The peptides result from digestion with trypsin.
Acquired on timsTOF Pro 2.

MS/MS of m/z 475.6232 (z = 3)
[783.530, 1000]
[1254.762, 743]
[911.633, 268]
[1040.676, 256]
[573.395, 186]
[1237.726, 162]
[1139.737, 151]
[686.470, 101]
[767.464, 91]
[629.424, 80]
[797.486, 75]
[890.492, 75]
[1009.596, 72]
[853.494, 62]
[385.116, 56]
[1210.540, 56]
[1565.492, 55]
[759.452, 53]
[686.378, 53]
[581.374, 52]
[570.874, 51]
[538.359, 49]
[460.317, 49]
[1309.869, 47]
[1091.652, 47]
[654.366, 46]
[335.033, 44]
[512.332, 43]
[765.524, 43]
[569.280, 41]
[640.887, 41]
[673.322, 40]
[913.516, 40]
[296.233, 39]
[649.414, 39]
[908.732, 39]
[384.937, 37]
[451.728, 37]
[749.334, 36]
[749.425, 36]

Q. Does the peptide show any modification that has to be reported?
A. No, none.

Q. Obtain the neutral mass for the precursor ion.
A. 1423.848 Da = 3 × (m/z − 1.00728).

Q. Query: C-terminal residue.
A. It is lysine (K).

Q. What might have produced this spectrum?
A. {"GLDVEKPLILTVK": "high, 99%"}

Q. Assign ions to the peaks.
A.
| m/z | ion |
|---|---|
| 460.317 | y4 |
| 573.395 | y5 |
| 686.470 | y6 |
| 783.530 | y7 |
| 911.633 | y8 |
| 1040.676 | y9 |
| 1139.737 | y10 |
| 1254.762 | y11 |
| 765.524 | y7-H2O |
| 512.332 | y9-NH3++ |
| 1237.726 | y11-NH3 |
| 538.359 | internal PLILT |

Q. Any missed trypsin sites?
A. None were missed.

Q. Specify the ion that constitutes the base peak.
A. m/z: 783.530 | Ion: y7 | Description: the last 7 residues (PLILTVK), charge 1+

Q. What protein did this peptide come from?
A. Desmoglein-3 (DSG3, P32926), residues 134 to 146.